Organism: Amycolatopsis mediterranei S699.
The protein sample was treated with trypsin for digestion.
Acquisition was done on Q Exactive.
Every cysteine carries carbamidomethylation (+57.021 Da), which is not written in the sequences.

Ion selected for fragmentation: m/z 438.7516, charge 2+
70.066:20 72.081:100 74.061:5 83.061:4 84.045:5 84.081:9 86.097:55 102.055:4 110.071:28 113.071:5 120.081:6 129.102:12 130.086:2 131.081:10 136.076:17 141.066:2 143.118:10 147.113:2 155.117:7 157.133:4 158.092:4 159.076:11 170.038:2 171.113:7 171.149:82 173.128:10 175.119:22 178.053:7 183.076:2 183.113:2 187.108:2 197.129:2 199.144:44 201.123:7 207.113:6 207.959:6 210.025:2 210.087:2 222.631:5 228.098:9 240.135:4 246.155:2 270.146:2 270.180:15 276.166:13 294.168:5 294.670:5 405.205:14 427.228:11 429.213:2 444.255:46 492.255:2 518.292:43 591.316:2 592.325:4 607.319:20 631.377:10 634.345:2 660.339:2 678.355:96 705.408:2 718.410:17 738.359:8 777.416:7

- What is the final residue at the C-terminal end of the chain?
  R, arginine.

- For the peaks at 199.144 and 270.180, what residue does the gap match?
  The gap equals 71.036 and corresponds to alanine (A), which has a residue mass of 71.037.

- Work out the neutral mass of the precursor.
  875.489 Da. Working: subtract the proton mass 1.00728 from the m/z, then multiply by 2.

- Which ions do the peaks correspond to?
  70.07 is Imm-P; 72.08 is Imm-V; 74.06 is Imm-T; 136.08 is Imm-Y; 143.12 is int(VA-CO); 158.09 is y1-NH3; 171.11 is int(VA); 171.15 is a2; 175.12 is y1; 199.14 is b2; 222.63 is y4 2+; 246.16 is y2; 270.15 is int(PTA); 270.18 is b3; 427.23 is y4-NH3; 444.26 is y4; 607.32 is y5; 660.34 is y6-H2O; 678.36 is y6; 777.42 is y7

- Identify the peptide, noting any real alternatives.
    VVAYPTAR, 99%

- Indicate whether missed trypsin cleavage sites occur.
  There are none.